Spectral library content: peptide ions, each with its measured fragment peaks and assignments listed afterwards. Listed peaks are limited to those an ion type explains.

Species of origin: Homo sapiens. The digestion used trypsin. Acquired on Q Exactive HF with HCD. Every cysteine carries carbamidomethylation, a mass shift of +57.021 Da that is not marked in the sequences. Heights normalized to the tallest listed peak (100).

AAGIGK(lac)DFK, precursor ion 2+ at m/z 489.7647
200.103,"28" = b3;
294.182,"41" = y2;
373.172,"29" = int GK(lac)D;
409.209,"17" = y3;
609.328,"12" = y4;
666.347,"100" = y5;
761.417,"14" = y6-H2O;
779.423,"7" = y6;
836.451,"56" = y7;
907.482,"12" = y8
Probability: 0.90